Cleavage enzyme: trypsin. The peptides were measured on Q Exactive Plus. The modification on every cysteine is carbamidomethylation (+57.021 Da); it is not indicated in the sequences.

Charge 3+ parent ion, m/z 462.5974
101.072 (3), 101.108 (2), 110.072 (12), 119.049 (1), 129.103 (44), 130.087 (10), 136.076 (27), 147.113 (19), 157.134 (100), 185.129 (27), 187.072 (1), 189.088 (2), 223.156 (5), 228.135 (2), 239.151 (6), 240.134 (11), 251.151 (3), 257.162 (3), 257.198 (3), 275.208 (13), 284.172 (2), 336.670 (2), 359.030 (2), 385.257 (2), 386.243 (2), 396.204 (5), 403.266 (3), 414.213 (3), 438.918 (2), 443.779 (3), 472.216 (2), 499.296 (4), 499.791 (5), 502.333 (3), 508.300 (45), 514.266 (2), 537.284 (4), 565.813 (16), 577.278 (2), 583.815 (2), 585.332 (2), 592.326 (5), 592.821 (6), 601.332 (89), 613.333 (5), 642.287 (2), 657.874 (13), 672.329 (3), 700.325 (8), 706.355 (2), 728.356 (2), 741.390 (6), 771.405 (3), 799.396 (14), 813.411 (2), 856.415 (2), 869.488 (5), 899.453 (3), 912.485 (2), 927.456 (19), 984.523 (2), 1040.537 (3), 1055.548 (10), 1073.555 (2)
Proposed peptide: ALADEREVVQKK
Posterior probability: 0.99
Mass error: +2.1 ppm
Matched intensity: 70%
Precursor neutral mass: 1384.770 Da
Marked peaks: 147.113 -> y1 +K; 275.208 -> y2 +K; 403.266 -> y3 +Q; 502.333 -> y4 +V; 443.779 -> y7 2+ +REV; 508.300 -> y8 2+ +E; 565.813 -> y9 2+ +D; 601.332 -> y10 2+ +A; 657.874 -> y11 2+ +L; 438.918 -> y11 3+; 185.129 -> b2 +AL; 129.103 -> y1-H2O; 130.087 -> y1-NH3; 257.198 -> y2-H2O; 385.257 -> y3-H2O; 386.243 -> y3-NH3; 499.296 -> y8-H2O 2+; 499.791 -> y8-NH3 2+; 592.326 -> y10-H2O 2+; 592.821 -> y10-NH3 2+; 157.134 -> a2; 187.072 -> int(AD); 228.135 -> int(VQ); 257.162 -> int(QK); 472.216 -> int(ADER); 514.266 -> int(EREV); 101.072 -> Imm-Q; 101.108 -> Imm-K